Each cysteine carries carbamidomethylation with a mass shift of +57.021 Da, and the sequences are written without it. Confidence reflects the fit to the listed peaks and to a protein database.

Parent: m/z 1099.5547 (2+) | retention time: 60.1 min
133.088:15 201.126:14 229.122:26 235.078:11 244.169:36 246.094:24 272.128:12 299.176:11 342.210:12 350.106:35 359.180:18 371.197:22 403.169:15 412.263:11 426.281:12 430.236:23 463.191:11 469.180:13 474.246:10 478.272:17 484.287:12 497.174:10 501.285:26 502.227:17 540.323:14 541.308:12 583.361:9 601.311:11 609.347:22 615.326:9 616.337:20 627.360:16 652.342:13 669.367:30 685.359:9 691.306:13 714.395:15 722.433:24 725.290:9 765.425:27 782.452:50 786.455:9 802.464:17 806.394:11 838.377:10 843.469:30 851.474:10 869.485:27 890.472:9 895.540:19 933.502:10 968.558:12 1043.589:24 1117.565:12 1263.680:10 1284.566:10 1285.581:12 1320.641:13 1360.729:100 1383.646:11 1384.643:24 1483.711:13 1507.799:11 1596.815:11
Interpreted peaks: y(2) (244.169), y(4) (430.236), y(6) (616.337), y(9) (843.469), y(11) (1043.589), y(13) (1263.680), y(14) (1360.729), y(15) (1507.799), b(2) (229.122), b(3) (342.210), b(6) (691.306), b(7) (838.377), a(2) (201.126), internal-SM(ox)D (350.106), internal-ISM(ox)D (463.191), internal-SM(ox)DF (497.174)
Candidate: DLISM(ox)DFPGYSIGGLSVGEPK (fairly high, 90%)
Elemental formula: C98H152N22O33S; Calculated monoisotopic mass: 2197.0613 Da; Precursor error: +15.3 ppm; Intensity explained: 34%; Bond coverage: 10 of 20; Protein: Queuine tRNA-ribosyltransferase (tgt, A0A2R8A231); Residues: 207-227; Protein's organism: Carnobacterium divergens; Neutral mass: 2197.095 Da; Stretches of unproven order: D1-L2, S4-D6, G9-Y10, S11-I12, G13-L15, S16-V17, G18-E19, P20-K21
Likely also present: MVDGVVLVVDAYEGTM(ox)PQTR (2+, m/z 1098.55): b(4) (403.169), y(4) (501.285), b(6) (601.311), b(7) (714.395), y(7) (806.394), y(11) (1284.566), y(12) (1383.646)

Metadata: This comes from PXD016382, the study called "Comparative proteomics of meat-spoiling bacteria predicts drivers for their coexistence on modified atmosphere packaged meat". Recorded for this sample: material: bacterial cells; medium: meat simulation medium; time: exponential growth phase. Digestion: trypsin. Instrument = Q Exactive HF-X; fragmentation = HCD.